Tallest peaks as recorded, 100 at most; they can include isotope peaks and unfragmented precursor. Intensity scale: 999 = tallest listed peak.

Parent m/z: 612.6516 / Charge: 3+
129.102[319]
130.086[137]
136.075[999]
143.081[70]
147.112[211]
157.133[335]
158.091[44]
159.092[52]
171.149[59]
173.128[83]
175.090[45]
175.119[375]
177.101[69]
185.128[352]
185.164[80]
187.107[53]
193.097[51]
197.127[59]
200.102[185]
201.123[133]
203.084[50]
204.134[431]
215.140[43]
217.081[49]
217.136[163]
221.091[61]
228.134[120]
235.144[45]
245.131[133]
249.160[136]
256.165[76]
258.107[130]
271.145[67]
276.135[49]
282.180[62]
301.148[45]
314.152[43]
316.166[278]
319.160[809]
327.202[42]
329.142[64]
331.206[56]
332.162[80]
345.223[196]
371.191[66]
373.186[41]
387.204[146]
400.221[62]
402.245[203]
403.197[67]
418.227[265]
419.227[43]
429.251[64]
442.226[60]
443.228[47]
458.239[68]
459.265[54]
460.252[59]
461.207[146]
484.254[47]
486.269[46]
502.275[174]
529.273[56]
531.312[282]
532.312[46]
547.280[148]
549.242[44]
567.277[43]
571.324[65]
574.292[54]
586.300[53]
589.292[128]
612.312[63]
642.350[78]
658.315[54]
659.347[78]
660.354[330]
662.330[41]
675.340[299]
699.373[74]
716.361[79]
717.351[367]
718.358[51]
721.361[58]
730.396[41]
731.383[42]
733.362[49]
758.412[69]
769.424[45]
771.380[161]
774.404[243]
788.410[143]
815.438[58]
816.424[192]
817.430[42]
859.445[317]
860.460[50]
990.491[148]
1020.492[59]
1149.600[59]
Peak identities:
- y1-H2O, 129.102
- y1-NH3, 130.086
- y1, 147.112
- a2, 157.133
- b2, 185.128
- y2-NH3, 187.107
- internal AAG, 200.102
- y2, 204.134
- internal LAA, 256.165
- internal AGF, 276.135
- y3-H2O, 301.148
- b3, 316.166
- y3, 319.160
- internal LAAA, 327.202
- internal AQE, 329.142
- internal QEL, 371.191
- internal AMLA, 387.204
- y4-H2O, 400.221
- y4, 418.227
- y4 iso1, 419.227
- b4, 429.251
- internal AQEL, 442.226
- y5, 531.312
- y5 iso1, 532.312
- b6, 571.324
- y6, 660.354
- y7-NH3, 771.380
- y7, 788.410
- y8, 859.445
- y9, 990.491
Peptide: LAMLAAAGFMAQELVDGK
Estimated confidence: 0.99
Modifications: none
Chemical formula: C81H134N20O24S2
Calculated mass: 1834.9321 Da
Explained intensity: 44%
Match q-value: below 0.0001
Source protein: Protein fucoxanthin chlorophyll a/c protein (Lhcx3, B7FVF9)
Residues: 186-203
Residues the ladder does not order: L1-A2, A7-F9

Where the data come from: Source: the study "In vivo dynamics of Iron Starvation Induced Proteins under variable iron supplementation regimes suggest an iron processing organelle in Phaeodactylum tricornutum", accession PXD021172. The sample under study is from Phaeodactylum tricornutum. Cells grown in Mf medium, then 3 days iron-deficient ± 1 µM Ga(III)-DFCH; sonication with digitonin, acetone precipitation, trypsin digestion, ZipTip desalting; nanoLC C18 50 cm, 2 h gradient, Q Exactive Plus, HCD Top20 DDA. Sample details: material: cells. The digest was prepared with trypsin. The instrument was Q Exactive Plus.